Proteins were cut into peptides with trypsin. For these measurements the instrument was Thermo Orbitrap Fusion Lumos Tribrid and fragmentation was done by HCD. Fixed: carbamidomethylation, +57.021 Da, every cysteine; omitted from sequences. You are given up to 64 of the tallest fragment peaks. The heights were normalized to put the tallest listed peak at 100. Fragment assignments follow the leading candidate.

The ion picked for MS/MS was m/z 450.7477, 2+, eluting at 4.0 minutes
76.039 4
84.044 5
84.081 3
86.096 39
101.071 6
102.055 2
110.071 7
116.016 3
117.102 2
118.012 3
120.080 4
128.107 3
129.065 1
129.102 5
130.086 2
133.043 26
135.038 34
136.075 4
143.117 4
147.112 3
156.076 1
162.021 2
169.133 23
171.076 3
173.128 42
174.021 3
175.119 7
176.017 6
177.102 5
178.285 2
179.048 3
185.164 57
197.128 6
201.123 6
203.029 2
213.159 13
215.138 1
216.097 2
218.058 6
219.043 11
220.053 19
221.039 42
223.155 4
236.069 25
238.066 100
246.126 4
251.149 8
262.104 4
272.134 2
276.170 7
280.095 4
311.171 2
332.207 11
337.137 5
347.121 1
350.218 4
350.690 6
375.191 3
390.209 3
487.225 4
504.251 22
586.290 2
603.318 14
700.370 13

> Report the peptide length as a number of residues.
Number of residues: 8.

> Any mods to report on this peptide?
None to report.

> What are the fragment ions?
175.119	y1+
390.209	y3+
504.251	y4+
603.318	y5+
700.370	y6+
350.690	y6++
201.123	b2+
272.134	y2-NH3+
487.225	y4-NH3+
586.290	y5-NH3+
173.128	a2+

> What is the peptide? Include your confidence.
#1 TVPVNTNR (0.99)

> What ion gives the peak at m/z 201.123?
m/z 201.123 is labelled b2+, which refers to the first 2 residues (TV), charge 1+.